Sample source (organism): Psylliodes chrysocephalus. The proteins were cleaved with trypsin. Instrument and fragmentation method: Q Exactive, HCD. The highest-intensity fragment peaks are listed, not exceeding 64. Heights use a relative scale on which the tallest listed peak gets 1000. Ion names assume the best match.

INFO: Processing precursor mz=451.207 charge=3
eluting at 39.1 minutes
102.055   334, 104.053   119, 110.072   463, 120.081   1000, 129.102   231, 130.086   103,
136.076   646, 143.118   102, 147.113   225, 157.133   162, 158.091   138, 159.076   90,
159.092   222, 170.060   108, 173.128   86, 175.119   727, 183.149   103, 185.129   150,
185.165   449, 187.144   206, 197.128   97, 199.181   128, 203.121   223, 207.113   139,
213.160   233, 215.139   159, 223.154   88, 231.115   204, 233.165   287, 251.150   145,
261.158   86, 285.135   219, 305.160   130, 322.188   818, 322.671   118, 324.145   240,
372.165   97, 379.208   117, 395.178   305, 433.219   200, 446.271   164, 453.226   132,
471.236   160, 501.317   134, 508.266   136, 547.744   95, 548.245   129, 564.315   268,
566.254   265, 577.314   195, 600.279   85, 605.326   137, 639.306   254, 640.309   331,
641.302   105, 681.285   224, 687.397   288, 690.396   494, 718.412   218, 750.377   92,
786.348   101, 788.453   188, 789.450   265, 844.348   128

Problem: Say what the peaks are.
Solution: [(175.12, "y1 +R"), (322.19, "y2 +F"), (566.25, "y4 +DE"), (681.29, "y5 +D"), (844.35, "y6 +Y"), (547.74, "y8++ +HL"), (395.18, "b3 +AWH"), (508.27, "b4 +L"), (786.35, "b6 +YD"), (158.09, "y1-NH3"), (305.16, "y2-NH3"), (433.22, "y3-H2O"), (548.25, "y4-H2O"), (223.15, "int. HL-CO"), (251.15, "int. HL"), (324.15, "int. WH"), (102.06, "imm. E"), (110.07, "imm. H"), (120.08, "imm. F"), (136.08, "imm. Y"), (159.09, "imm. W")]

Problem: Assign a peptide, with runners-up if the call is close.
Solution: AWHLYDDEFR (confident)

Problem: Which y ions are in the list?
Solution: y1, y2, y4, y5, y6 and y8.